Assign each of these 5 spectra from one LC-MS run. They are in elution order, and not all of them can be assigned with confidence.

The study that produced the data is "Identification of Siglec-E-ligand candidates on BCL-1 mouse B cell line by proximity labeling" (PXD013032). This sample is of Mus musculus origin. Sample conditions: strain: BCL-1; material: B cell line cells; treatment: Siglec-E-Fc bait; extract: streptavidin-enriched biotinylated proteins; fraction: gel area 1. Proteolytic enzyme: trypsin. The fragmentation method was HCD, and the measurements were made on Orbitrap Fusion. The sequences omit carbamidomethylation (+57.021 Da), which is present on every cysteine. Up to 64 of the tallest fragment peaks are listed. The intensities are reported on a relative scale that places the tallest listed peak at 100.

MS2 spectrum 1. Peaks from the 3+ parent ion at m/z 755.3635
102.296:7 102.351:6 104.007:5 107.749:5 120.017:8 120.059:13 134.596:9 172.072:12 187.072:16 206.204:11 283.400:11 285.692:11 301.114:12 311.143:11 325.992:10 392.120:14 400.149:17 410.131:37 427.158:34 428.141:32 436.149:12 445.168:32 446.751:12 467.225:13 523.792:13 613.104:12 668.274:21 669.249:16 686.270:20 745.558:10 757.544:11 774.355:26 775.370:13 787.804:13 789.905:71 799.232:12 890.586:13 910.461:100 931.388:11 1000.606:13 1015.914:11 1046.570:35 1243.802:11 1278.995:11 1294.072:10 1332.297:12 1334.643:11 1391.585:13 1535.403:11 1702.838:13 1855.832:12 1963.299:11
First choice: GENGSP(ox)GAP(ox)GAPGHPGPPGPVGPSGK [0.20]; or GENGSP(ox)GAPGAP(ox)GHPGPPGPVGPSGK [0.20]; or none of these [0.60]
The doubt is over which residue is modified.
Assignments, assuming the first:
102.296 7 ?
102.351 6 ?
104.007 5 ?
107.749 5 ?
120.017 8 ?
120.059 13 ?
134.596 9 ?
172.072 12 internal NG
187.072 16 b2
206.204 11 ?
283.400 11 ?
285.692 11 ?
301.114 12 b3
311.143 11 ?
325.992 10 ?
392.120 14 ?
400.149 17 ?
410.131 37 ?
427.158 34 b5-H2O
428.141 32 b5-NH3
436.149 12 ?
445.168 32 b5
446.751 12 y10++
467.225 13 ?
523.792 13 y12++
613.104 12 ?
668.274 21 b8-H2O
669.249 16 b8-NH3
686.270 20 b8
745.558 10 ?
757.544 11 ?
774.355 26 ?
775.370 13 ?
787.804 13 ?
789.905 71 y18++
799.232 12 ?
890.586 13 ?
910.461 100 y21++
931.388 11 ?
1000.606 13 ?
1015.914 11 ?
1046.570 35 y12
1243.802 11 ?
1278.995 11 ?
1294.072 10 ?
1332.297 12 ?
1334.643 11 ?
1391.585 13 ?
1535.403 11 ?
1702.838 13 ?
1855.832 12 ?
1963.299 11 ?

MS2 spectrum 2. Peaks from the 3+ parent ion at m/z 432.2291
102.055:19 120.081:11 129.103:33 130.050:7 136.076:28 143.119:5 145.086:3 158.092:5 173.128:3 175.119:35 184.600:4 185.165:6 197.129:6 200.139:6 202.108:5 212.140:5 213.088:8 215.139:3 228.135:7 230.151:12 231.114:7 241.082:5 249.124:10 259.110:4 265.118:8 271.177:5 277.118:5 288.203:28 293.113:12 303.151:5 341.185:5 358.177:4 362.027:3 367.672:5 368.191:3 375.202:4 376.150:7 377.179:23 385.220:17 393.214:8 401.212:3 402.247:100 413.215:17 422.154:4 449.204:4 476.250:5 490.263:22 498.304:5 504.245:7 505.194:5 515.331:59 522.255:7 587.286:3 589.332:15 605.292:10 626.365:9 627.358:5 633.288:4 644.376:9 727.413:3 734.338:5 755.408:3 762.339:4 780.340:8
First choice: TKYET(fo)ELNLR [0.90]
Formula: C56H91N15O20 | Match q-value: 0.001
Assignments:
102.055 19 Imm-E
120.081 11 ?
129.103 33 ?
130.050 7 ?
136.076 28 Imm-Y
143.119 5 ?
145.086 3 ?
158.092 5 y1-NH3
173.128 3 ?
175.119 35 y1
184.600 4 ?
185.165 6 ?
197.129 6 ?
200.139 6 internal LN-CO
202.108 5 ?
212.140 5 b2-H2O
213.088 8 ?
215.139 3 ?
228.135 7 internal LN
230.151 12 b2
231.114 7 ?
241.082 5 ?
249.124 10 ?
259.110 4 ?
265.118 8 internal YE-CO
271.177 5 y2-NH3
277.118 5 ?
288.203 28 y2
293.113 12 internal YE
303.151 5 ?
341.185 5 ?
358.177 4 ?
362.027 3 ?
367.672 5 ?
368.191 3 ?
375.202 4 b3-H2O
376.150 7 ?
377.179 23 ?
385.220 17 y3-NH3
393.214 8 b3
401.212 3 ?
402.247 100 y3
413.215 17 ?
422.154 4 internal YET(fo)
449.204 4 ?
476.250 5 ?
490.263 22 ?
498.304 5 y4-NH3
504.245 7 ?
505.194 5 ?
515.331 59 y4
522.255 7 b4
587.286 3 ?
589.332 15 ?
605.292 10 ?
626.365 9 y5-H2O
627.358 5 ?
633.288 4 b5-H2O
644.376 9 y5
727.413 3 ?
734.338 5 ?
755.408 3 y6-H2O
762.339 4 b6-H2O
780.340 8 b6

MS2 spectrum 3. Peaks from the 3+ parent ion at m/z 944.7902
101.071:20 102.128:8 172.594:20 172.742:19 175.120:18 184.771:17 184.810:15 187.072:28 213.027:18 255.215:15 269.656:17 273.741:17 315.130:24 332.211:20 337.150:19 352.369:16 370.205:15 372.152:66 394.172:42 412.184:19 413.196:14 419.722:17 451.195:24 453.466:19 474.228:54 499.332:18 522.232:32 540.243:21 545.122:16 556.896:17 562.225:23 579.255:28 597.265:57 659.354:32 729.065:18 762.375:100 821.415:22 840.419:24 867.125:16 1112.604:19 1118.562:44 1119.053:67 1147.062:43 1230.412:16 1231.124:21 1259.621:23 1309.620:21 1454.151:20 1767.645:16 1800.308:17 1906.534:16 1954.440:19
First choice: ITEIQKSWGQNTQGNFSFQFCRR [0.30]; or none of these [0.70]
Assignments:
101.071 20 Imm-Q
102.128 8 ?
172.594 20 ?
172.742 19 ?
175.120 18 y1
184.771 17 ?
184.810 15 ?
187.072 28 ?
213.027 18 ?
255.215 15 ?
269.656 17 ?
273.741 17 ?
315.130 24 ?
332.211 20 ?
337.150 19 ?
352.369 16 ?
370.205 15 ?
372.152 66 ?
394.172 42 ?
412.184 19 ?
413.196 14 ?
419.722 17 ?
451.195 24 ?
453.466 19 ?
474.228 54 y3-NH3
499.332 18 ?
522.232 32 ?
540.243 21 ?
545.122 16 ?
556.896 17 ?
562.225 23 ?
579.255 28 ?
597.265 57 ?
659.354 32 ?
729.065 18 ?
762.375 100 ?
821.415 22 ?
840.419 24 ?
867.125 16 ?
1112.604 19 ?
1118.562 44 ?
1119.053 67 ?
1147.062 43 ?
1230.412 16 ?
1231.124 21 ?
1259.621 23 ?
1309.620 21 y21++
1454.151 20 ?
1767.645 16 ?
1800.308 17 ?
1906.534 16 ?
1954.440 19 ?

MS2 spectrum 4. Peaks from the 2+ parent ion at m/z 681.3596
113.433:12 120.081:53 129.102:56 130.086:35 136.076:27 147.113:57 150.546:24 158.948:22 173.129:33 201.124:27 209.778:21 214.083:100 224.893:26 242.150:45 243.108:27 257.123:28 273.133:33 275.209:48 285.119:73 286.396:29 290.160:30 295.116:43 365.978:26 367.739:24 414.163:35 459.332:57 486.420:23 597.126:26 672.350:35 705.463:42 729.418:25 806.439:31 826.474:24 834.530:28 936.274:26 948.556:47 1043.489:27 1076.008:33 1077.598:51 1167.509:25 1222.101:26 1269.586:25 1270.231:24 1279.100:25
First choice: (fo)-ANAENEFVALKK [0.90]
Formula: C60H96N16O20 | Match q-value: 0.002 | Protein match: Keratin, type II cuticular Hb4 (Krt84, Q99M73) | Location: 269-280
Assignments:
113.433 12 ?
120.081 53 Imm-F
129.102 56 y1-H2O
130.086 35 y1-NH3
136.076 27 ?
147.113 57 y1
150.546 24 ?
158.948 22 ?
173.129 33 ?
201.124 27 ?
209.778 21 ?
214.083 100 b2
224.893 26 ?
242.150 45 ?
243.108 27 ?
257.123 28 a3
273.133 33 ?
275.209 48 y2
285.119 73 b3
286.396 29 ?
290.160 30 ?
295.116 43 ?
365.978 26 ?
367.739 24 ?
414.163 35 b4
459.332 57 y4
486.420 23 ?
597.126 26 ?
672.350 35 p-H2O++
705.463 42 y6
729.418 25 ?
806.439 31 ?
826.474 24 ?
834.530 28 ?
936.274 26 ?
948.556 47 y8
1043.489 27 ?
1076.008 33 ?
1077.598 51 y9
1167.509 25 ?
1222.101 26 ?
1269.586 25 ?
1270.231 24 ?
1279.100 25 ?

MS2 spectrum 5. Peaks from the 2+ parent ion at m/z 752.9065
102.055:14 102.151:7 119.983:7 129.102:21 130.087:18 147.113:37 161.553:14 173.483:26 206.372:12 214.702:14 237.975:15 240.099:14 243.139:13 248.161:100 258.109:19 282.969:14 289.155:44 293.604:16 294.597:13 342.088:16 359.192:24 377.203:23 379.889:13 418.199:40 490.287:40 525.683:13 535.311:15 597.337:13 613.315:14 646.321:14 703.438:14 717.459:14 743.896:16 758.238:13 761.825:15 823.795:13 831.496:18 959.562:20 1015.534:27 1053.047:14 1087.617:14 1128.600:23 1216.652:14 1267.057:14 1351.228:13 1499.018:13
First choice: (fo)-FLEQQNKVLETK [0.85]; or none of these [0.15]
Formula: C67H109N17O22 | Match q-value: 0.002
Assignments:
102.055 14 Imm-E
102.151 7 ?
119.983 7 ?
129.102 21 y1-H2O
130.087 18 y1-NH3
147.113 37 y1
161.553 14 ?
173.483 26 ?
206.372 12 ?
214.702 14 ?
237.975 15 ?
240.099 14 internal EQ-H2O
243.139 13 ?
248.161 100 y2
258.109 19 internal EQ
282.969 14 ?
289.155 44 b2
293.604 16 ?
294.597 13 ?
342.088 16 ?
359.192 24 y3-H2O
377.203 23 y3
379.889 13 ?
418.199 40 b3
490.287 40 y4
525.683 13 ?
535.311 15 y9-H2O++
597.337 13 ?
613.315 14 ?
646.321 14 ?
703.438 14 ?
717.459 14 y6
743.896 16 p-H2O++
758.238 13 ?
761.825 15 ?
823.795 13 ?
831.496 18 y7
959.562 20 y8
1015.534 27 b8
1053.047 14 ?
1087.617 14 y9
1128.600 23 b9
1216.652 14 y10
1267.057 14 ?
1351.228 13 ?
1499.018 13 ?